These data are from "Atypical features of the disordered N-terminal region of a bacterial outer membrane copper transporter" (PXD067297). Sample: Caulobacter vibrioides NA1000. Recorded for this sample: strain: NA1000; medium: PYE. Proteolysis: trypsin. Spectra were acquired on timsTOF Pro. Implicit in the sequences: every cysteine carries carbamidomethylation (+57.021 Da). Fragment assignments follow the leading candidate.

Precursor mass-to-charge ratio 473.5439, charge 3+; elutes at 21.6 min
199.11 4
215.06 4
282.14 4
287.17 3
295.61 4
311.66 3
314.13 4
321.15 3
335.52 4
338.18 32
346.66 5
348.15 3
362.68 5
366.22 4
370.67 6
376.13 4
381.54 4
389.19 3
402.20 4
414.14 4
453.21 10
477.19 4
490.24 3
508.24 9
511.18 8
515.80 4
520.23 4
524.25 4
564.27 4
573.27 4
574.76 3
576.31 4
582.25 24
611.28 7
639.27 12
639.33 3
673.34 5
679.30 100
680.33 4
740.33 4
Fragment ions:
338.18: y2
453.21: y3
582.25: y4
679.30: y5
508.24: b4
639.27: b5
740.33: b6
370.67: b6 2+
321.15: y2-NH3
490.24: b4-H2O
611.28: a5
199.11: int. TP
511.18: int. YDMT
Match: TKYDMTPEDYR
Confidence in the match: 99%
Chemical formula: C61H91N15O22S
Theoretical neutral mass: 1417.6184 Da
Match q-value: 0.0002
Protein match: ROS/MUCR transcriptional regulator MucR2 (mucR2, A0A0H3C684)
Location: 88-98
Observed mass: 1417.610 Da